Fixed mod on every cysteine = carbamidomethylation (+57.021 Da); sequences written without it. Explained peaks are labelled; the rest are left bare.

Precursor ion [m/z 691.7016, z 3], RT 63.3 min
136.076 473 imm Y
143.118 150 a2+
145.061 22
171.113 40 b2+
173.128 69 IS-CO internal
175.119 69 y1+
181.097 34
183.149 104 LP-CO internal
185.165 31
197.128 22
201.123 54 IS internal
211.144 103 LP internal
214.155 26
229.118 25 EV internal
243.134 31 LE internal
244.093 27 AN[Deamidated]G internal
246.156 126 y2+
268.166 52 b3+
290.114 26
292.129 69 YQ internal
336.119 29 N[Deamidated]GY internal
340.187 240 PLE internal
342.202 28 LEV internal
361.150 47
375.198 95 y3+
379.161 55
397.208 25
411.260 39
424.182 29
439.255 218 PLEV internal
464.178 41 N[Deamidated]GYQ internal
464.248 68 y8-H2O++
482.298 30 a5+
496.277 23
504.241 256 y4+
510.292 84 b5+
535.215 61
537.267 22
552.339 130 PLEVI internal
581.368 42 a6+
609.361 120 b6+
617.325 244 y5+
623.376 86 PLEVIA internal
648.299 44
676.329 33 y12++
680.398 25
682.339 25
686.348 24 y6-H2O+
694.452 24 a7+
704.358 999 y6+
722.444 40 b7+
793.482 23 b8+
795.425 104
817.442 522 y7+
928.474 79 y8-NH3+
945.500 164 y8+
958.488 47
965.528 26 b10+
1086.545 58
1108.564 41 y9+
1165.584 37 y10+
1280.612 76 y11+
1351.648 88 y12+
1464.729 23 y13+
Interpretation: GLPLEVIAN[Deamidated]GYQISLEEAR
Probability correct: 99%
Runners-up: -
Modifications: deamidation on N9 | Elemental formula: C92H149N23O31 | Theoretical neutral mass: 2072.0790 Da | Intensity explained: 87% | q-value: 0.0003 | Residues whose order the peaks leave open: G1-L2, L4-E5

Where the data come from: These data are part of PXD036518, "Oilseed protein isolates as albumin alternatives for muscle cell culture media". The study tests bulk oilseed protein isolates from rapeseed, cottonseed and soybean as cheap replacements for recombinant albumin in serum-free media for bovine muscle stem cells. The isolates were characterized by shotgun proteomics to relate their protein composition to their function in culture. Experimental condition: organism: Brassica napus; material: rapeseed protein isolate; extract: alkaline extraction, acid precipitation, soluble at pH 7.2, ultrafiltration 3 kDa. Digestion of the proteins employed trypsin. Spectra were acquired by HCD fragmentation; the instrument was Orbitrap Exploris 480.